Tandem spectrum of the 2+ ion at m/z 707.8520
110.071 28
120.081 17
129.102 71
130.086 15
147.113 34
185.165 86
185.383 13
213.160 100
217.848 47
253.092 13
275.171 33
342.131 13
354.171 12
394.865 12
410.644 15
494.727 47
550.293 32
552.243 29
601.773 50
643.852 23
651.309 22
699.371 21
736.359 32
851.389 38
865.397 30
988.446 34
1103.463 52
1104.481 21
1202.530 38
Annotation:
| m/z | ion |
|---|---|
| 147.113 | y1 |
| 275.171 | y3 |
| 550.293 | y5 |
| 736.359 | y7 |
| 851.389 | y8 |
| 988.446 | y9 |
| 494.727 | y9 2+ |
| 1103.463 | y10 |
| 552.243 | y10 2+ |
| 1202.530 | y11 |
| 601.773 | y11 2+ |
| 651.309 | y12 2+ |
| 213.160 | b2 |
| 865.397 | b8 |
| 129.102 | y1-H2O |
| 130.086 | y1-NH3 |
| 185.165 | a2 |
| 253.092 | DH internal |
| 110.071 | immonium H |
| 120.081 | immonium F |
Matches:
#1 IVVDHDADFQGAK (confident, 99%)
Calculated monoisotopic mass: 1413.6888 Da
Precursor error: +0.4 ppm
Matched intensity: 82%
Protein match: ZZ-type zinc finger-containing protein 3 (Zzz3, Q6KAQ7)
Order taken from the database: A7-D8, F9-Q10, G11-A12

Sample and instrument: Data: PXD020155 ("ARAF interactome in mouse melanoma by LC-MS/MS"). The material is from Mus musculus. Experimental condition: strain: NRAS-mutated mouse melanoma cells; material: cultured melanoma cells; medium: HAM F-12 with 10% fetal bovine serum; extract: anti-ARAF immunoprecipitation, on-bead tryptic digest. Digestion: trypsin. Instrument = Q Exactive HF-X; fragmentation = HCD.